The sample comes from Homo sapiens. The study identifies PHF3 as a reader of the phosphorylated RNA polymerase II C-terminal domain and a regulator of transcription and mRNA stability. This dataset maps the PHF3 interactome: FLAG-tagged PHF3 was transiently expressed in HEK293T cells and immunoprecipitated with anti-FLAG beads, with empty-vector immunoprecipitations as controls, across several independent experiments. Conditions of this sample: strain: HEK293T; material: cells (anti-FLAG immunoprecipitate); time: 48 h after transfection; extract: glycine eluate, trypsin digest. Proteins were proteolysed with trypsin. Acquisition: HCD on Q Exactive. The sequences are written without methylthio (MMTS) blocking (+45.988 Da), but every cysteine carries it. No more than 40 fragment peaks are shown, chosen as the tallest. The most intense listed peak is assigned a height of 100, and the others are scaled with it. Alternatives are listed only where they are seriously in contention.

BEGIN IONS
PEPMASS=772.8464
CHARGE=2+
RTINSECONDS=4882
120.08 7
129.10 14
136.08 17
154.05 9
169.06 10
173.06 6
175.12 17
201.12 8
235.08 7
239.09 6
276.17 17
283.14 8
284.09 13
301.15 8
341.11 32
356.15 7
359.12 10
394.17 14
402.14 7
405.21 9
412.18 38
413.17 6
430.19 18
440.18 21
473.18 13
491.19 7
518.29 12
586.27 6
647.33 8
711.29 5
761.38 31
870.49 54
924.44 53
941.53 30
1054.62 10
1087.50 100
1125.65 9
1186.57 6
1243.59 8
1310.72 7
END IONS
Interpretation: EGDGVYYNELETR, 99%
Calculated mass: 1543.6791 Da | Matched intensity: 55% | Backbone bonds with an ion: 10 of 12 | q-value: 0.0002 | Protein: RNA polymerase II-associated factor 1 homolog (PAF1, Q8N7H5) | Precursor neutral mass: 1543.678 Da | Order not shown by the fragments: E1-D3
Annotation:
y8 1087.50
y7 924.44
b4-H2O 341.11
y6 761.38
b5-H2O 440.18
y2 276.17
immonium Y 136.08
y1 175.12
b3-H2O 284.09
y4 518.29
b2-H2O 169.06
b4 359.12
y3 405.21
y5 647.33
y10 1243.59
internal GD 173.06
y9 1186.57
Likely interfering peptide: SM(ox)GGAAIAPPTSLVEK/2 at m/z 772.90, with b2 235.08, b6 491.19, y8 870.49, y9 941.53, y11 1125.65, y14 1310.72